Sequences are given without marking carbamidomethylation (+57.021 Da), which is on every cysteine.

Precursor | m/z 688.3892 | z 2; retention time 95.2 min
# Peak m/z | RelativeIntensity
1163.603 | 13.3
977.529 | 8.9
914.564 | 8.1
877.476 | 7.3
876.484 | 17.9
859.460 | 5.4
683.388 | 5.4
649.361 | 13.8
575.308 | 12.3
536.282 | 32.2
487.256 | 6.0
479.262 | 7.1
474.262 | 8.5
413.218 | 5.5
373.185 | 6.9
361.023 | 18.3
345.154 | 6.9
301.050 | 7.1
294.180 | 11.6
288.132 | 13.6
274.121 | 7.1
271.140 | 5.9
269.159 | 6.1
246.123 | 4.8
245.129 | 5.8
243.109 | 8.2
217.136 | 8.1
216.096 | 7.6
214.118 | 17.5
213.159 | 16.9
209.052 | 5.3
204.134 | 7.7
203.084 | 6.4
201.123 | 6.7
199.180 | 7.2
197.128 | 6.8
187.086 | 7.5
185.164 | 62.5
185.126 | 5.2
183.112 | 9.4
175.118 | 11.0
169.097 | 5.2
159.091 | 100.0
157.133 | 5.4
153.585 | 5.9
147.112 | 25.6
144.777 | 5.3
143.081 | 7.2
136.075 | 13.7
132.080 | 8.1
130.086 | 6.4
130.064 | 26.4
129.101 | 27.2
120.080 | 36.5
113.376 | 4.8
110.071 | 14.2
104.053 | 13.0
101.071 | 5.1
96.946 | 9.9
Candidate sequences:
1. LVWTNLLGNAFK	0.99
Modifications: none; Formula: C66H102N16O16; Theoretical neutral mass: 1374.7660 Da; Mass error: -1.5 ppm; Intensity explained: 55%; Backbone bonds with an ion: 8 of 11; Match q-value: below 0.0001; Protein: histidine kinase (NITMOv2_2680, A0A0K2GEP9); Position in protein: 541-552; Protein's organism: Nitrospira moscoviensis; Neutral mass: 1374.764 Da; Order taken from the database: L1-V2, N5-L6, N9-A10
Interpreted peaks: immonium F at 120.080, y1-H2O+ at 129.101, y1-NH3+ at 130.086, y1+ at 147.112, immonium W at 159.091, a2+ at 185.164, b2+ at 213.159, TN internal at 216.096, GNA internal at 243.109, WT internal at 288.132, y2+ at 294.180, y4+ at 479.262, y5+ at 536.282, y6+ at 649.361, y8-NH3+ at 859.460, y8+ at 876.484, y9+ at 977.529, y10+ at 1163.603

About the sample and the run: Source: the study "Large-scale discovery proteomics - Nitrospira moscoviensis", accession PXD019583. This one is from Nitrospira moscoviensis. Sample details: run type: fraction series; strain: M-1; genome: NZ_CP011801.1; material: cells; medium: NOB mineral salts medium with nitrite; setting: membrane bioreactor, steady state; extract: soluble protein fraction, high pH reversed-phase fractionated; fraction: high pH fraction 8. Protein digestion was performed with trypsin. Recorded on Q Exactive.